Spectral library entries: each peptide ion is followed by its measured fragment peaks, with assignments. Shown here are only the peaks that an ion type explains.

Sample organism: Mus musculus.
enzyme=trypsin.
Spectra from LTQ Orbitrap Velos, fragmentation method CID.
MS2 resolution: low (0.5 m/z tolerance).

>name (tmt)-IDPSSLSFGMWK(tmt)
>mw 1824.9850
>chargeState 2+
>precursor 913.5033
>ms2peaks
343.23,60 b1
376.31,69 y1
458.32,562 b2
459.31,50 b2 13C
562.33,71 y2
563.24,14 y2 13C
642.32,18 b4
693.36,45 y3
729.42,32 b5
750.50,75 y4
824.41,13 b6-H2O
842.47,38 b6
897.47,48 y5
898.49,17 y5 13C
904.44,91 parent-H2O(2+)
929.43,28 b7
984.47,111 y6
985.55,29 y6 13C
1058.62,30 b8-H2O
1097.52,53 y7
1133.63,38 b9
1184.58,52 y8
1264.60,50 b10
1265.58,17 b10 13C
1271.57,23 y9
1350.62,31 y10-H2O
1368.63,1000 y10
1369.61,262 y10 13C
1450.56,44 b11
1451.61,14 b11 13C
1483.63,122 y11
1484.69,34 y11 13C
Est. probability: 0.99

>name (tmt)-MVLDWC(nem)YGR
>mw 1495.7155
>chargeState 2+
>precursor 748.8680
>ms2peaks
333.20,29 a1
361.22,95 b1
460.25,95 b2
573.37,62 b3
623.31,21 y4
688.40,984 b4
689.37,121 b4 13C
739.97,23 parent-H2O(2+)
792.29,21 y5-NH3
809.34,1000 y5
810.30,182 y5 13C
857.46,21 b5-NH3
874.41,63 b5
875.28,12 b5 13C
924.34,68 y6
925.38,18 y6 13C
1037.43,119 y7
1038.46,20 y7 13C
1102.44,81 b6
1103.52,18 b6 13C
1136.51,131 y8
1137.45,24 y8 13C
1265.53,38 b7
1322.50,38 b8
Est. probability: 0.99

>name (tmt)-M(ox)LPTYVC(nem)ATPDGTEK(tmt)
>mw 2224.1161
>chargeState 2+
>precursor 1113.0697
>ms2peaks
490.30,208 b2
663.37,1000 y4
664.30,213 y4 13C
875.47,644 y6
876.37,245 y6 13C
950.56,295 b6
951.47,182 b6 13C
976.47,202 y7
1104.23,288 parent-H2O(2+)
1275.53,536 y9
1276.57,229 y9 13C
1350.58,389 b9
1374.70,395 y10
1537.57,196 y11
1562.67,711 b11
1563.64,162 b11 13C
1735.68,860 y13
1736.81,185 y13 13C
Est. probability: 0.99